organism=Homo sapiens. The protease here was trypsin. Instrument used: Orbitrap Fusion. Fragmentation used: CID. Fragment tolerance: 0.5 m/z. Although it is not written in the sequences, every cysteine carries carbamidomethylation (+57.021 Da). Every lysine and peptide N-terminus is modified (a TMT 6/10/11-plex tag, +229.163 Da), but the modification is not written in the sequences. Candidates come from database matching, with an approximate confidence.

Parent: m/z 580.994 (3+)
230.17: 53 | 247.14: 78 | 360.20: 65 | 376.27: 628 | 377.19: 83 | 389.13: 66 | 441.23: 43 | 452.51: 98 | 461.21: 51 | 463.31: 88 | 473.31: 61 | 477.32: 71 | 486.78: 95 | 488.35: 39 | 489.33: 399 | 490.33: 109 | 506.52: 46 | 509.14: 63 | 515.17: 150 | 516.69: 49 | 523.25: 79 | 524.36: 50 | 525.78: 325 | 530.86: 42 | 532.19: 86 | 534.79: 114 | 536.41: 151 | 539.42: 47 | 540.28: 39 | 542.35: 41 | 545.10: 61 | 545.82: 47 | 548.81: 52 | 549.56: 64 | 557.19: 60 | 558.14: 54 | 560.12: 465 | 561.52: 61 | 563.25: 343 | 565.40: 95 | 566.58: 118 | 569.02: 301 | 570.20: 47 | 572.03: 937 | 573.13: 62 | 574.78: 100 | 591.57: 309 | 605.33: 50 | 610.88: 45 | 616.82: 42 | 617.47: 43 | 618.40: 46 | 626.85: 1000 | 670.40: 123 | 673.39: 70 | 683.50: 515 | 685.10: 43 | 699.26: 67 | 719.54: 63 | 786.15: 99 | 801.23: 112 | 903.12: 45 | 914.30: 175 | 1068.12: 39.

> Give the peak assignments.
- y1, 376.27
- y2, 489.33
- y3, 560.12
- y7++, 525.78
- y9++, 670.40
- b7++, 534.79
- b8++, 591.57
- b9++, 626.85
- b10++, 683.50
- y3-H2O, 542.35
- y6-H2O++ or b6-H2O++, 452.51
- y1 isotope, 377.19
- y2 isotope, 490.33

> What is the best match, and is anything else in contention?
ATCEETFLAIK
Certainty: 99%
Not ruled out: none

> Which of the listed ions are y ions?
y1, y2, y3, y7 and y9.

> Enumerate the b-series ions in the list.
b7, b8, b9 and b10.

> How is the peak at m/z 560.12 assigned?
The peak at m/z 560.12 is the ion y3, which here means the last 3 residues (AIK), charge 1+.

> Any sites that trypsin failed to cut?
There are none.